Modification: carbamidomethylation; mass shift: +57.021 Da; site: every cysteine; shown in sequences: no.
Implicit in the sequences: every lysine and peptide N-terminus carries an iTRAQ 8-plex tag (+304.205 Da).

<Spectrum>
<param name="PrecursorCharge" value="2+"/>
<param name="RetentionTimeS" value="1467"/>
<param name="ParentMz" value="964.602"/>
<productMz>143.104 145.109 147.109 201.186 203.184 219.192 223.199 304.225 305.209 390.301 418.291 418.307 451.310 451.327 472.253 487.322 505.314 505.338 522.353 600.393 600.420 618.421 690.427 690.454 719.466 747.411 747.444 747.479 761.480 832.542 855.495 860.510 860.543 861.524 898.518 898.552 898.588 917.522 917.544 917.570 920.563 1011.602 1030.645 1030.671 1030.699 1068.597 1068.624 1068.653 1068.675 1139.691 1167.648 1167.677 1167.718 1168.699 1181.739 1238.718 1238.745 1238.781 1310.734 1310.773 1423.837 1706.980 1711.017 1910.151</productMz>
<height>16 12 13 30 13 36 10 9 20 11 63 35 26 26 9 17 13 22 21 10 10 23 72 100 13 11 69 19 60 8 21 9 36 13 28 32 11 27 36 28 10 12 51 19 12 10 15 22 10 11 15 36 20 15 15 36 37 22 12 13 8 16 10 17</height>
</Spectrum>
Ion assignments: [(451.31, "y1"), (522.35, "y2"), (690.45, "y4"), (761.48, "y5"), (898.55, "y6"), (1068.65, "y8"), (1181.74, "y9"), (1310.77, "y10"), (1423.84, "y11"), (418.29, "b1"), (505.34, "b2"), (618.42, "b3"), (747.44, "b4"), (860.54, "b5"), (917.57, "b6"), (1030.65, "b7"), (1167.72, "b8"), (1238.75, "b9"), (487.32, "b2-H2O"), (600.39, "b3-H2O"), (390.30, "a1"), (719.47, "a4")]
Top candidate: LSIEIGIHAPAAK 99%
Chemical formula: C74[13C]14H150N22[15N]2O23
Calculated mass: 1927.1716 Da
Cleavages seen: 11 of 12
Neutral mass: 1927.189 Da

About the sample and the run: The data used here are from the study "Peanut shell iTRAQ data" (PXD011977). This one is from Arachis hypogaea. Conditions of this sample: run type: fraction series; material: shell; extract: high-pH reversed-phase peptide fraction; itraq channels: mixed treatment conditions. Peptides were generated by digestion with trypsin. The instrument in this experiment was TripleTOF 5600.